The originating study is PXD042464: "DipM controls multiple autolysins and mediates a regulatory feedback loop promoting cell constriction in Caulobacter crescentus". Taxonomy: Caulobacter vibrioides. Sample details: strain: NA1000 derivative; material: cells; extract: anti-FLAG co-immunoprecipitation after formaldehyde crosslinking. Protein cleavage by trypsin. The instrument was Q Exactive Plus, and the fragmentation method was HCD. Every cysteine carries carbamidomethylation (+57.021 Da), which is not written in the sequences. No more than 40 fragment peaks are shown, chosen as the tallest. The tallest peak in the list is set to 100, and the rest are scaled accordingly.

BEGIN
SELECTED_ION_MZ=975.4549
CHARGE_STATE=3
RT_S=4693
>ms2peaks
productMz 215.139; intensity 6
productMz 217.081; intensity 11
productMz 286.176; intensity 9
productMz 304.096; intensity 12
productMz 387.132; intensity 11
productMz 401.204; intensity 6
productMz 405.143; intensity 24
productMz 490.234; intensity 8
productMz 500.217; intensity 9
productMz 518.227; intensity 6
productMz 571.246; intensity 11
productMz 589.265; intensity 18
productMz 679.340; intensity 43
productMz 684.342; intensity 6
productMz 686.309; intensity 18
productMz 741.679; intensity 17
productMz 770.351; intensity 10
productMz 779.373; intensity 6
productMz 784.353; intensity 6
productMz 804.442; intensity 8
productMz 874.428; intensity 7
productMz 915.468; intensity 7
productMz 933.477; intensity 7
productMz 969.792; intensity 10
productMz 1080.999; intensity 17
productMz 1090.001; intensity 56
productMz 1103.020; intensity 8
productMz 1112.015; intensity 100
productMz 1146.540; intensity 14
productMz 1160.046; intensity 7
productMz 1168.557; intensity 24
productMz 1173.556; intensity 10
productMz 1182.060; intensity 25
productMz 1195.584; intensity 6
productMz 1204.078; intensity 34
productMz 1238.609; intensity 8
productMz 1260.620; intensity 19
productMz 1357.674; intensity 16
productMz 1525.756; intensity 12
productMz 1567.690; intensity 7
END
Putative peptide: no confident match